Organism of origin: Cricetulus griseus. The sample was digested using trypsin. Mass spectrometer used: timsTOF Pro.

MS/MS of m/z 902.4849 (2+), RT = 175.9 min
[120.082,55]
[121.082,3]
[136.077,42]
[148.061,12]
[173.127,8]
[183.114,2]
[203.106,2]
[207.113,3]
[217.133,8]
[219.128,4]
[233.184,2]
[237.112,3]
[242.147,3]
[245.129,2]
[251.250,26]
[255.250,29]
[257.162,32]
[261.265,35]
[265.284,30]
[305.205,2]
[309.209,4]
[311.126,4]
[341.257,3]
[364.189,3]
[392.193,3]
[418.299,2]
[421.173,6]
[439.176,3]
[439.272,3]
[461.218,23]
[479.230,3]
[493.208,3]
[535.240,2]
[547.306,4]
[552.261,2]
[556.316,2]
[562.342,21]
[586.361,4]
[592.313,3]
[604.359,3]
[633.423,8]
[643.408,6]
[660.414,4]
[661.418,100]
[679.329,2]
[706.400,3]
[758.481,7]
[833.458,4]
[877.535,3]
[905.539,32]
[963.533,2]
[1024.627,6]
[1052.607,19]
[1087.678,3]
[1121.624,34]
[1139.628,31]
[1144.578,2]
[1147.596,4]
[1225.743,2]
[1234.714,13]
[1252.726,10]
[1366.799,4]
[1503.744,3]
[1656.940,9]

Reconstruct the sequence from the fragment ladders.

Precursor m/z = 902.4849, charge = 2+, neutral mass = 1802.955 Da.

From a start of water plus a proton (19.018), the y ions read from the C-terminal end:
y1 148.061: +129.043 = E
y2 311.126: +163.065 = Y
y3 439.176: +128.050 = Q
y4 552.261: +113.085 = L/I
Going from the last y ion to the whole peptide (MH+): 1251.70 = a stretch of undetermined residues

Start at 1.007 (a proton) and follow the b series from the N-terminus:
b1 418.299: +417.292 = L/I with the terminal +304.21
b3 562.342: +144.043 = a gap that may be G + S (this step gives no order)
b4 661.418: +99.076 = V
b5 758.481: +97.063 = P
b6 905.539: +147.058 = F
b7 1052.607: +147.068 = F
b8 1139.628: +87.021 = S
b9 1252.726: +113.098 = L/I
b ion 1656.940: +404.214 = a stretch of undetermined residues
Whole peptide (MH+, less water) minus the last b ion: 129.01 = E

That gives [+304.2071]-L(144.043 Da)VPFFSLLQYE; these steps do not settle the rest. L is written for L/I.

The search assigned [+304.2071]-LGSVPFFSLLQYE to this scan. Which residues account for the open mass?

144.043: GS, 144.053 by calculation
Total: 1802.978 Da calculated, 1802.955 Da from the precursor.

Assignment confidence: 90%
Ions assigned: {"148.061": "y1", "311.126": "y2", "439.176": "y3", "552.261": "y4", "418.299": "b1", "562.342": "b3", "661.418": "b4", "758.481": "b5", "905.539": "b6", "1052.607": "b7", "1139.628": "b8", "1252.726": "b9", "1656.940": "b12", "421.173": "y3-H2O", "535.240": "y4-NH3", "643.408": "b4-H2O", "1121.624": "b8-H2O", "1234.714": "b9-H2O", "633.423": "a4", "217.133": "int(PF-CO)", "242.147": "int(LQ)", "245.129": "int(PF)", "392.193": "int(PFF)", "479.230": "int(PFFS)", "592.313": "int(PFFSL)", "120.082": "F immonium", "136.077": "Y immonium"}